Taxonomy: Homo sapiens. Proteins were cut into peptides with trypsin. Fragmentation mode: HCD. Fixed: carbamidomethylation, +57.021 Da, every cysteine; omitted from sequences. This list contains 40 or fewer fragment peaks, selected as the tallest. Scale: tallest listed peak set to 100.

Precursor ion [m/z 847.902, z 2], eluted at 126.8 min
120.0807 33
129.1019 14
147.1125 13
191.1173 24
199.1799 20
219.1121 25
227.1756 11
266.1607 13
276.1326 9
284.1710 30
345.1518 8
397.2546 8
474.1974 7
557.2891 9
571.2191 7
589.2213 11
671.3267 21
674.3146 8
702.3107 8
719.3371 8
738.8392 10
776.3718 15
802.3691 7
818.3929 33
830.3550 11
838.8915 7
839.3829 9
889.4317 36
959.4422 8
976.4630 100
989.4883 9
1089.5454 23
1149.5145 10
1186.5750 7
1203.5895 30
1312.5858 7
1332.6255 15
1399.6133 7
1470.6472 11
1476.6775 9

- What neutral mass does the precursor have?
  1693.789 Da, which is the difference m/z − 1.00728 multiplied by 2.

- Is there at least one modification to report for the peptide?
  None to report.

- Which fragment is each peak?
  147.11 -> y1 +K, 284.17 -> y2 +H, 397.25 -> y3 +L, 557.29 -> y4 +C, 671.33 -> y5 +N, 818.39 -> y6 +F, 889.43 -> y7 +A, 976.46 -> y8 +S, 1089.55 -> y9 +L, 1203.59 -> y10 +N, 1332.63 -> y11 +E, 1476.68 -> y13 +GS, 738.84 -> y13++, 219.11 -> b2 +FA, 276.13 -> b3 +G, 719.34 -> b7, 129.10 -> y1-H2O, 266.16 -> y2-H2O, 959.44 -> y8-NH3, 345.15 -> b4-H2O, 474.20 -> b5-H2O, 589.22 -> b6-NH3, 702.31 -> b7-NH3, 191.12 -> a2, 838.89 -> prec-H2O++, 839.38 -> prec-NH3++, 120.08 -> immonium F

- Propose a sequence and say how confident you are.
  FAGSENLSAFNCLHK
Match probability: 99%
Other contenders: n/a

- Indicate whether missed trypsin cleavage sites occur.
  Missed sites: 0.